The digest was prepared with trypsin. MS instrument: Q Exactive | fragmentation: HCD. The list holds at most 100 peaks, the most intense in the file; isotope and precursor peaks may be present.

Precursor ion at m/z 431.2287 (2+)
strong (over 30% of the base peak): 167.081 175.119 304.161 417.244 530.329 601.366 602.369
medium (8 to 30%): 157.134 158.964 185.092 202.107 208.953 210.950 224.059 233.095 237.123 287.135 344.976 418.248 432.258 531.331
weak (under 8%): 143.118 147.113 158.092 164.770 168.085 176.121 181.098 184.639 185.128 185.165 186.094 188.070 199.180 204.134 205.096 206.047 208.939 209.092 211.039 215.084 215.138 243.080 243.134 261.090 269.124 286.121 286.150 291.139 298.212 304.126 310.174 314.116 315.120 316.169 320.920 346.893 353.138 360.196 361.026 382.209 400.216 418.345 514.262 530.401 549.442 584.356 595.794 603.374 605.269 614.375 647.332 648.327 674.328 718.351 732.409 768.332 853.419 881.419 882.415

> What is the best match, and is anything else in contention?
- EMALIER (very strong, 99%)

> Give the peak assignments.
- int AL-CO, 157.134
- y_1-NH3, 158.092
- y_1, 175.119
- y_1 iso1, 176.121
- int AL, 185.128
- int IE-CO, 215.138
- a_2, 233.095
- b_2-H2O, 243.080
- int IE, 243.134
- b_2, 261.090
- y_2-H2O, 286.150
- y_2-NH3, 287.135
- int ALI, 298.212
- y_2, 304.161
- b_3-H2O, 314.116
- b_3-H2O iso1, 315.120
- int MAL, 316.169
- y_3-NH3, 400.216
- y_3, 417.244
- y_3 iso1, 418.248
- y_4, 530.329
- y_4 iso1, 531.331
- y_5, 601.366
- y_5 iso1, 602.369
- y_5 iso2, 603.374
- y_6, 732.409

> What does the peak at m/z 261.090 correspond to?
The ion b_2 accounts for m/z 261.090: the first 2 residues (EM), charge 1+.

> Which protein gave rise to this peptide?
Uncharacterized protein (JK351_04720, A0A8T5CB85, Haloferax volcanii), residues 41 to 47; number of other genes with the same peptide: 1.

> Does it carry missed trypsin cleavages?
No, none.

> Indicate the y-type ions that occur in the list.
y1, y2, y3, y4, y5 and y6.